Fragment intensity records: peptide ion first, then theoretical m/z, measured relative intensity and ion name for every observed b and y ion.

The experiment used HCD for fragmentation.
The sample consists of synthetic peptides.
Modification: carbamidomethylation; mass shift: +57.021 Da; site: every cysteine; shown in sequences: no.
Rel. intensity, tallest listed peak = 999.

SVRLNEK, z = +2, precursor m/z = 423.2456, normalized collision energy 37
758.452 [34] y6
699.378 [356] b6
659.383 [195] y5
570.336 [999] b5
503.282 [69] y4
456.293 [230] b4
390.198 [69] y3
379.730 [34] y6++
343.209 [689] b3
285.672 [23] b5++
276.155 [80] y2
187.108 [264] b2
147.113 [539] y1

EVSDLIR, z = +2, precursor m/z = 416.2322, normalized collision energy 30
702.414 [30] y6
603.346 [999] y5
516.314 [260] y4
401.287 [490] y3
316.150 [60] b3
302.177 [10] y5++
288.203 [220] y2
229.118 [50] b2
175.119 [300] y1

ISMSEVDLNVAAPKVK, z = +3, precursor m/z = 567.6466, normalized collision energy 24
1153.694 [20] y11
1054.625 [50] y10
989.461 [60] b9
939.599 [20] y9
875.418 [10] b8
826.515 [70] y8
794.424 [999] y15++
762.334 [60] b7
750.908 [859] y14++
712.472 [60] y7
685.388 [500] y13++
647.307 [20] b6
641.872 [120] y12++
613.403 [270] y6
577.351 [110] y11++
548.238 [20] b5
542.366 [90] y5
527.816 [30] y10++
471.329 [130] y4
470.303 [20] y9++
419.196 [20] b4
413.761 [20] y8++
356.739 [20] y7++
332.164 [10] b3
201.123 [240] b2
147.113 [10] y1

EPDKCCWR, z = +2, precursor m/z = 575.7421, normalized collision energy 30
976.365 [30] b7
924.381 [280] y6
809.355 [150] y5
681.260 [999] y4
521.229 [579] y3
511.221 [490] y7++
462.694 [260] y6++
405.181 [410] y5++
361.198 [140] y2
227.103 [20] b2
175.119 [230] y1

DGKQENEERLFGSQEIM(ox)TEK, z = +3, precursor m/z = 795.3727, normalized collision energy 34
1042.484 [240] y17++
1038.477 [130] y9
978.454 [260] y16++
913.933 [170] y15++
874.398 [370] b15++
856.912 [140] y14++
809.876 [220] b14++
792.390 [130] y13++
766.365 [100] y6
745.847 [80] b13++
727.869 [70] y12++
673.820 [80] b11++
637.323 [150] y5
600.286 [60] b10++
558.252 [80] b5
543.744 [160] b9++
524.238 [320] y4
429.209 [370] b4
377.203 [539] y3
301.151 [210] b3
276.155 [380] y2
173.056 [70] b2
147.113 [999] y1

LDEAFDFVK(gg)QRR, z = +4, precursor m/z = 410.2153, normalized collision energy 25
691.293 [30] b6
640.847 [310] y9++
605.328 [270] y8++
576.266 [50] b5
531.794 [999] y7++
474.280 [999] y6++
429.198 [250] b4
400.746 [609] y5++
358.161 [180] b3
351.212 [250] y4++
316.523 [90] y6+++
229.118 [210] b2
175.119 [50] y1